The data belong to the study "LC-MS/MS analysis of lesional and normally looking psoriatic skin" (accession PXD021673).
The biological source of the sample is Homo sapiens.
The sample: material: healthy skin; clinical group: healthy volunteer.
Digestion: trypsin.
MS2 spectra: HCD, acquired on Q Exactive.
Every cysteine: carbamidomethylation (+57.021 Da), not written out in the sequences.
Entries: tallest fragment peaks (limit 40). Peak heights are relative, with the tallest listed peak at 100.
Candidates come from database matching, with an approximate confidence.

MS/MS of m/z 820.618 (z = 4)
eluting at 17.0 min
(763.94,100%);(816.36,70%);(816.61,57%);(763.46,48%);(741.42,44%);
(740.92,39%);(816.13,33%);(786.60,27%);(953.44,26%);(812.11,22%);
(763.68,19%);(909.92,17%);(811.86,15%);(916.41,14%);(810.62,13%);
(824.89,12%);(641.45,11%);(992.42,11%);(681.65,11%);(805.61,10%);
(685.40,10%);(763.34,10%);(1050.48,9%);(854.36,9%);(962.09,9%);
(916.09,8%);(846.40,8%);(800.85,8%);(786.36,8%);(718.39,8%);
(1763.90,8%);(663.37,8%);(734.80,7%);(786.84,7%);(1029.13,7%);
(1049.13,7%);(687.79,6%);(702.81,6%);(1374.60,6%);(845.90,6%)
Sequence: HGTTHGQTGDTSGHSQSGHGQSTQSGSSTTGRR (90%)
Modifications: none
Calculated mass: 3278.4393 Da
Bonds covered: 8 of 32
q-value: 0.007
Species: Homo sapiens
Measured neutral mass: 3278.443 Da
Peak assignments: 816.36 precursor-NH3++++; 816.61 precursor-NH3++++ M+1; 786.60 y32++++ M+1; 953.44 y19++; 909.92 y18++; 992.42 b10+; 681.65 y20+++; 1050.48 y21++; 846.40 y17++ M+1; 786.36 y32++++; 1029.13 y31+++; 687.79 b14++; 845.90 y17++